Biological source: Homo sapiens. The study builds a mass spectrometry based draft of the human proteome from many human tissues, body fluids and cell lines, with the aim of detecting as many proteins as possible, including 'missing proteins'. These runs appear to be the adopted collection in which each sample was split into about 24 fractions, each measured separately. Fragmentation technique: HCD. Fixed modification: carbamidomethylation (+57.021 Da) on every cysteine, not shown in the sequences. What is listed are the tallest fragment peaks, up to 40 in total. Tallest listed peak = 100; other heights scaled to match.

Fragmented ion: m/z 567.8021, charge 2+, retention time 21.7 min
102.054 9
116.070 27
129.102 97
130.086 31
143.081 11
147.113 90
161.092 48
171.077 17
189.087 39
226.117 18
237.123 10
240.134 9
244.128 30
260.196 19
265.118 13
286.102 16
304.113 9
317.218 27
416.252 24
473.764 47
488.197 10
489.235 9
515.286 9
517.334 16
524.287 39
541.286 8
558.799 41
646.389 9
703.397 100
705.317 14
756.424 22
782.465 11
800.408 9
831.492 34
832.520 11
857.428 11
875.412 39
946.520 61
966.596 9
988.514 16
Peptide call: STDKGESLGIK
Estimated confidence: 0.99
Molecular formula: C47H83N13O19
Theoretical neutral mass: 1133.5928 Da
Error: -2.8 ppm
Explained intensity: 80%
Protein match: Cysteine and glycine-rich protein 1 (CSRP1, P21291)
Location: 81-91
Observed mass: 1133.590 Da
Stretches of unproven order: S7-L8
Ion assignments:
mz,ion
102.054,imm E
129.102,y1-H2O
130.086,y1-NH3
147.113,y1
161.092,a2
171.077,b2-H2O
189.087,b2
244.128,DK internal
260.196,y2
286.102,b3-H2O
304.113,b3
317.218,y3
416.252,y8^2
473.764,y9^2
489.235,b5
515.286,y10-H2O^2
517.334,y5
524.287,y10^2
558.799,precursor-H2O^2
703.397,y7
831.492,y8
875.412,b9
946.520,y9